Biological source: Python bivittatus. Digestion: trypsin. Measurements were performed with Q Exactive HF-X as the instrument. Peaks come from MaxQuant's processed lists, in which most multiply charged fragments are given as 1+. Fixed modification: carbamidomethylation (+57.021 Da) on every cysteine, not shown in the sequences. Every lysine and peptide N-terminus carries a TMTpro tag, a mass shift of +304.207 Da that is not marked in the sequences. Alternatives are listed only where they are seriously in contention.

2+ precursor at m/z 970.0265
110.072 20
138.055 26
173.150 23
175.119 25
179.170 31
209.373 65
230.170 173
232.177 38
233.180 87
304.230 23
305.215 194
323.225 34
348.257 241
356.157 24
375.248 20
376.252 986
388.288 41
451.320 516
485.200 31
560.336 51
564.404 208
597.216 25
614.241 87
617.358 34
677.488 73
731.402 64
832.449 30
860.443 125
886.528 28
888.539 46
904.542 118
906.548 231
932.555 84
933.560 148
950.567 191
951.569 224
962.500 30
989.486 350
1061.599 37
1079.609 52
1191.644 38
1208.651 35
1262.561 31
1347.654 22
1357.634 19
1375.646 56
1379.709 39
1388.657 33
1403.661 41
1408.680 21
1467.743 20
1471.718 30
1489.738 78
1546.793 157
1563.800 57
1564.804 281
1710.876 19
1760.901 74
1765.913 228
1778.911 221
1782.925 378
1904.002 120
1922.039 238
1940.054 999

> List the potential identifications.
APSGNEEP[Oxidation]CLLK
Estimated probability: 90%

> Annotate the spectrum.
y1+: 451.320
y2+: 564.404
y3+: 677.488
y5+: 950.567
y6+: 1079.609
y7+: 1208.651
y9+: 1379.709
y11+: 1563.800
b1+: 376.252
b3+: 560.336
b4+: 617.358
b5+: 731.402
b6+: 860.443
b7+: 989.486
b9+: 1262.561
b10+: 1375.646
y6-H2O+: 1061.599
b10-H2O+: 1357.634
b11-NH3+: 1471.718
a1+: 348.257
a6+: 832.449
a10+: 1347.654
int PSGN: 356.157
int PSGNE: 485.200
int PSGNEE: 614.241
intact tag: 305.215
y5+ 13C: 951.569

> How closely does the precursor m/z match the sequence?
Expected m/z 970.0262; deviation +0.4 ppm.